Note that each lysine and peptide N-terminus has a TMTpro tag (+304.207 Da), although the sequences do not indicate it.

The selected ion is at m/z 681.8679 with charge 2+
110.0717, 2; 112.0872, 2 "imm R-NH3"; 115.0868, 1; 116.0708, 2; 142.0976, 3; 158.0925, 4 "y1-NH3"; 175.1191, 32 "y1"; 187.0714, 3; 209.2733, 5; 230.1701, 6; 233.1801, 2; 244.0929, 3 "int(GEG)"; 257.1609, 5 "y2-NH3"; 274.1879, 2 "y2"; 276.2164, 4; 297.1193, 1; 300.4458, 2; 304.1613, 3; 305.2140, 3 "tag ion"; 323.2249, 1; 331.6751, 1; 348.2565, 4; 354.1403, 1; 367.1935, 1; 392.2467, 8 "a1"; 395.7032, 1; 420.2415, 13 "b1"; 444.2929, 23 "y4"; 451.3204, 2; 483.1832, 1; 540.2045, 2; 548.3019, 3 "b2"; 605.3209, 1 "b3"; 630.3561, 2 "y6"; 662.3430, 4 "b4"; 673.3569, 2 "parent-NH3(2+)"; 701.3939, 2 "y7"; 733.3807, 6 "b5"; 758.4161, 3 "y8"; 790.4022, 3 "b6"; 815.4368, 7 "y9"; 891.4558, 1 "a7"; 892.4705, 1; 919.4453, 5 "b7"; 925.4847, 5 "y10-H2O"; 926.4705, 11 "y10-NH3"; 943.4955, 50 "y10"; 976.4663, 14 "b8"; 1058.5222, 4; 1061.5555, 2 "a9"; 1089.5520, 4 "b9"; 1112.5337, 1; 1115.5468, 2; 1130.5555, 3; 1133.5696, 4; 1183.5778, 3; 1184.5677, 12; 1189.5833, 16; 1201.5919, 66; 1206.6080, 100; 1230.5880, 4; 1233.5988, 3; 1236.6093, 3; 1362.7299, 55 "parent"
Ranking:
- DQGGAGEGLVR	99%
Modified residues: only the fixed ones | Molecular formula: C50[13C]7H96N16[15N]2O20 | Calculated mass: 1361.7224 Da | Precursor mass error: -0.8 ppm | Intensity explained: 50% | Cleavages seen: 10 of 10 | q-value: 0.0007 | Order not fixed by the main ion series: none

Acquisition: Sample organism: Homo sapiens. The digest was prepared with trypsin. Spectrometer: Q Exactive HF-X. Fragment peaks have been charge-reduced to 1+ wherever their charge could be determined.